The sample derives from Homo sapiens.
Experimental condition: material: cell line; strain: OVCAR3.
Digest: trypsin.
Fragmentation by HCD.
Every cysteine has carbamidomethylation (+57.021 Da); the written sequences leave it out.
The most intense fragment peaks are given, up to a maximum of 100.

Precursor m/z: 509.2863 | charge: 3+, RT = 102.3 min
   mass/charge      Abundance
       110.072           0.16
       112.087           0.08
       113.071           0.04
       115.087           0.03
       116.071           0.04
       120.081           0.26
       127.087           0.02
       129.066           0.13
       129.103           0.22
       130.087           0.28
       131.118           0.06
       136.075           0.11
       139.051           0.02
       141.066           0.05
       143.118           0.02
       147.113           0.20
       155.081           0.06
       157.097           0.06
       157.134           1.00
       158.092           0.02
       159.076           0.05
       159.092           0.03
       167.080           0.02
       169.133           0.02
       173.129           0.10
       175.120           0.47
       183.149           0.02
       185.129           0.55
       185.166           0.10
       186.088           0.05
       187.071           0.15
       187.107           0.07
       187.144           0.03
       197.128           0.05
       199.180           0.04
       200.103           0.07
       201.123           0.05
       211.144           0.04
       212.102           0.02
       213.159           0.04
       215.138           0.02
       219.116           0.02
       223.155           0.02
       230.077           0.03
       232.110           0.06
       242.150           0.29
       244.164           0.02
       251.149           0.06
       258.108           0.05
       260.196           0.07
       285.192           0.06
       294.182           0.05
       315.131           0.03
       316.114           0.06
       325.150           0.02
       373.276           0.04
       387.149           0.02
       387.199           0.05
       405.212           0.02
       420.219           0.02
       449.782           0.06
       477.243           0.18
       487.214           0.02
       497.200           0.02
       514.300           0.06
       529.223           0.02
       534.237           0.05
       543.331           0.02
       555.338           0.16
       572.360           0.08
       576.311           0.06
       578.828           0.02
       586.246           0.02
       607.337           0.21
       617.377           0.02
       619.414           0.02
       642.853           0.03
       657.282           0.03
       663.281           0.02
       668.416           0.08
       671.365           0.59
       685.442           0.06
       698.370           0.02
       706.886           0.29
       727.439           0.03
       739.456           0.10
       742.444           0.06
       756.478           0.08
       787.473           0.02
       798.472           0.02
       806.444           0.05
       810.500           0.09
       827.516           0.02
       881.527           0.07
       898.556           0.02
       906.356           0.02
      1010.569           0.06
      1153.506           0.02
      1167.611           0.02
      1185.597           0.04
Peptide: LAGAGEEAAAIGALRR
Assignment confidence: 0.99
Competing matches: none
Modifications: none
Cleavages seen: 12 of 15
Source protein: Leukocyte receptor cluster member 9 (LENG9, Q96B70)
Location: 370-385
Precursor neutral mass: 1524.837 Da
Order taken from the database: G12-R15
Fragment ions: 112.087 -> Imm-R-NH3 | 129.066 -> internal AG | 157.134 -> a2 | 158.092 -> y1-NH3 | 159.076 -> internal GE-CO | 175.120 -> y1 | 185.129 -> b2 | 186.088 -> internal GAG | 187.071 -> internal GE | 200.103 -> internal AGA | 242.150 -> b3 | 258.108 -> internal AGE | 315.131 -> internal GAGE | 316.114 -> internal GEE | 387.149 -> internal AGEE | 449.782 -> y9^2+ | 514.300 -> y10^2+ | 555.338 -> y5-NH3 | 572.360 -> y5 | 578.828 -> y11^2+ | 607.337 -> y12^2+ | 642.853 -> y13^2+ | 668.416 -> y6-NH3 | 671.365 -> y14^2+ | 685.442 -> y6 | 698.370 -> y15-NH3^2+ | 706.886 -> y15^2+ | 739.456 -> y7-NH3 | 756.478 -> y7 | 810.500 -> y8-NH3 | 827.516 -> y8 | 881.527 -> y9-NH3 | 898.556 -> y9 | 1010.569 -> y10-NH3